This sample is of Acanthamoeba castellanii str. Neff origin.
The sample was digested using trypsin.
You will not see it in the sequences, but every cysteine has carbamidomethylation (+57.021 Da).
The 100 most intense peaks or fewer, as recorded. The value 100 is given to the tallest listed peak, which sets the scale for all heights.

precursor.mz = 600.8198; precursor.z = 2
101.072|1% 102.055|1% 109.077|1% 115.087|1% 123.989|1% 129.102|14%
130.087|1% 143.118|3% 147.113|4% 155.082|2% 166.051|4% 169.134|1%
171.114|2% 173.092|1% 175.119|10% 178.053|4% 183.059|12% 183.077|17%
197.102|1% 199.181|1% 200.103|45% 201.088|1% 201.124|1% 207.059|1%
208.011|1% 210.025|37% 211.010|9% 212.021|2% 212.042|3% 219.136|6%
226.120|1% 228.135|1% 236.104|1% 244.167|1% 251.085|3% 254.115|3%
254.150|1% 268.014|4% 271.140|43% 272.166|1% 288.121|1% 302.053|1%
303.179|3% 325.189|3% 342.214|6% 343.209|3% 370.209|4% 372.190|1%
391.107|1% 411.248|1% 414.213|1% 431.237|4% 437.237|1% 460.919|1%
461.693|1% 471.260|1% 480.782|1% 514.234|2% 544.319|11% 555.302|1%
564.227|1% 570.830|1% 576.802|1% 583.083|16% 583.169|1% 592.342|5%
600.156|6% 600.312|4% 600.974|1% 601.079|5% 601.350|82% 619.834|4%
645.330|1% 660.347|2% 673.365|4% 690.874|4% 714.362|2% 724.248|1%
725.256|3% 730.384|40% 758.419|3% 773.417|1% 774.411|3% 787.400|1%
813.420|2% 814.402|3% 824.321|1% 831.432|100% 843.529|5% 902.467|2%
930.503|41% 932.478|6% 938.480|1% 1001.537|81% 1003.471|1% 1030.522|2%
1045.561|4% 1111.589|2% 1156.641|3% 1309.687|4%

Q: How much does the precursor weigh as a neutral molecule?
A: 1199.625 Da, where the mass equals 2 times (m/z − 1.00728).

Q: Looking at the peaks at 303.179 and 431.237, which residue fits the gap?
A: A residue mass of 128.059, that of glutamine (Q), matches the observed gap of 128.058.

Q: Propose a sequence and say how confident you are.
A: AQAVTGEIQQR (confident, 99%)

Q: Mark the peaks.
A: 101.072 is immonium Q | 102.055 is immonium E | 143.118 is int AV-CO | 171.114 is int AV | 175.119 is y(1) | 183.077 is b(2)-NH3 | 200.103 is b(2) | 201.124 is int VT | 254.115 is b(3)-NH3 | 271.140 is b(3) | 288.121 is int TGE | 303.179 is y(2) | 342.214 is a(4) | 370.209 is b(4) | 414.213 is y(3)-NH3 | 431.237 is y(3) | 471.260 is b(5) | 544.319 is y(4) | 673.365 is y(5) | 730.384 is y(6) | 813.420 is y(7)-H2O | 814.402 is y(7)-NH3 | 831.432 is y(7) | 930.503 is y(8) | 1001.537 is y(9) | 1111.589 is y(10)-H2O

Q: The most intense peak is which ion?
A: m/z 831.432 is due to y(7), that is, the last 7 residues (TGEIQQR), charge 1+.

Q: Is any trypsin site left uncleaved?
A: None.